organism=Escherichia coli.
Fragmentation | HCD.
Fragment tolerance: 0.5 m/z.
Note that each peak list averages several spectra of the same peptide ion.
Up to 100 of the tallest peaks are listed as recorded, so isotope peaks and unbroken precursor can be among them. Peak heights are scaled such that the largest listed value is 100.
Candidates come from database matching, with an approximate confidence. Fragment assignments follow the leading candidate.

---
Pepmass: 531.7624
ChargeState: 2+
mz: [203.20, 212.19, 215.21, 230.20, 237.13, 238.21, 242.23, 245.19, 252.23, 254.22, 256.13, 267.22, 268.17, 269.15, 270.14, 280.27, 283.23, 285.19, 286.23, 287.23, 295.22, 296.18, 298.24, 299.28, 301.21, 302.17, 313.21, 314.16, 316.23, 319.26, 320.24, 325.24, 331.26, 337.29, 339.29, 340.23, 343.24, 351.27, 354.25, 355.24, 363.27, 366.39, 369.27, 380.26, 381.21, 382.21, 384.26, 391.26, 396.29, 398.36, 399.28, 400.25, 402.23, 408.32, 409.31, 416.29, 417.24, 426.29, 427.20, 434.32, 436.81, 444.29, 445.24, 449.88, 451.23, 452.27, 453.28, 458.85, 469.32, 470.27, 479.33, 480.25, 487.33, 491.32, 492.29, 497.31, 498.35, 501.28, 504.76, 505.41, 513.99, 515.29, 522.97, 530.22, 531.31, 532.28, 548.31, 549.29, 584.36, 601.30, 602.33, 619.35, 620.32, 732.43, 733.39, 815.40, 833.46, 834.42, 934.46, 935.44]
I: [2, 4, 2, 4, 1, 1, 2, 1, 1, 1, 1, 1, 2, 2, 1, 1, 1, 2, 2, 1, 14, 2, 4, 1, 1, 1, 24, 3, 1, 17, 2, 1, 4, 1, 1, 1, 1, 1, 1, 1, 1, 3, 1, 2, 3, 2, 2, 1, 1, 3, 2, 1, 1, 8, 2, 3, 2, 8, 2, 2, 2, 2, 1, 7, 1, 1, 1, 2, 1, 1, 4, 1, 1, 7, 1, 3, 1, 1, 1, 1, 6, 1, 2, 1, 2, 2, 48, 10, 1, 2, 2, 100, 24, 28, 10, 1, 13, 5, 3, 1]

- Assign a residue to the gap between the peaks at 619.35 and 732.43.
  With a residue mass of 113.08, leucine or isoleucine (L/I) matches the gap of 113.08.

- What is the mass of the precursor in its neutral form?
  From (m/z − 1.00728) × 2 we get 1061.510 Da.

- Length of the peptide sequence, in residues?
  A total of 12 residues.

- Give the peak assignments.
  y(3): 319.26
y(5): 491.32
y(6): 548.31
y(7): 619.35
y(8): 732.43
y(9): 833.46
y(10): 934.46
b(3): 230.20
b(4): 331.26
b(5): 444.29
y(9)-H2O++: 408.32
b(3)-H2O: 212.19
b(4)-H2O: 313.21
b(5)-H2O: 426.29
b(6)-H2O: 497.31
b(5)-H2O isotope: 427.20
b(5) isotope: 445.24
y(5) isotope: 492.29
b(6)-H2O isotope: 498.35
y(6) isotope: 549.29
y(7) isotope: 620.32
y(8) isotope: 733.39
y(9) isotope: 834.42
y(10) isotope: 935.44

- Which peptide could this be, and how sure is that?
  1. GATTIAGGDGSR (0.99)

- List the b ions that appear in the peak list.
  b3, b4 and b5.

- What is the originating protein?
  NAD(P)H dehydrogenase (quinone) (wrbA, P0A8G6), residues 161 to 172.

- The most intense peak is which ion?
  The ion observed at m/z 619.35 is y(7). It represents the last 7 residues (AGGDGSR), charge 1+.